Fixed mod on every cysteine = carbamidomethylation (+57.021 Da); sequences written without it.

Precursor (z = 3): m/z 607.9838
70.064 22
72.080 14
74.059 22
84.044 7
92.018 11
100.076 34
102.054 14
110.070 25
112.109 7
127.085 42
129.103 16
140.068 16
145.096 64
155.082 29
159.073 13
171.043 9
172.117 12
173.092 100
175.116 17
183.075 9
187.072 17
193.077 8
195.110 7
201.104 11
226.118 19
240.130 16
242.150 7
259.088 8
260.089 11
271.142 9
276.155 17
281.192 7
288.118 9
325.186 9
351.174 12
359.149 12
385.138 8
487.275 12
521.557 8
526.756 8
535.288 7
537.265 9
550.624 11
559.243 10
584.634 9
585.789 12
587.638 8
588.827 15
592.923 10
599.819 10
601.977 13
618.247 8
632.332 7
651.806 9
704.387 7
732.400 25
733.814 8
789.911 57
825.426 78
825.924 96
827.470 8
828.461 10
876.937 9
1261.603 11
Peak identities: y1^2+ +K = 74.059, y2 +E = 276.155, y8 = 827.470, y14^2+ = 732.400, y15^2+ +D = 789.911, y16^2+ +A = 825.426, y16^3+ = 550.624, b2 +AT = 173.092, b4 +AD = 359.149, b11^2+ = 526.756, y1-H2O = 129.103, b2-H2O = 155.082, b3-H2O = 226.118, b14-H2O^2+ = 651.806, a2 = 145.096, parent-H2O^3+ = 601.977, int AD = 187.072, int TAD = 288.118, int PNL = 325.186, P immonium = 70.064, V immonium = 72.080, E-H2O immonium = 84.044, E immonium = 102.054, H immonium = 110.070, y16^2+ isotope = 825.924
Leading candidate: ATADGETVHLGGPNLIEK
Probability correct: 90%
Mods: none | Chemical formula: C78H128N22O28 | Calculated mass: 1820.9268 Da | Precursor mass error: +1.5 ppm | Bond coverage: 7 of 17 | Neutral mass: 1820.930 Da | Order not fixed by the main ion series: A1-T2, G5-L10, G12-I16

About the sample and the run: Sampled organism(s): Haloferax mediterranei ATCC 33500. Recorded for this sample: strain: R-4 (ATCC 33500); material: membrane fraction (detergent micelles); genotype: wild type; treatment: anaerobic with 50 mM nitrate (denitrifying); time: 6 days anaerobic incubation; medium: 20% salt water with 0.5% yeast extract; extract: Triton X-100 solubilised membrane proteins; method: reversed-phase peptide LC, positive ESI QTOF, Auto MS/MS. The proteins had been digested by trypsin. Peptide fragmentation: CID.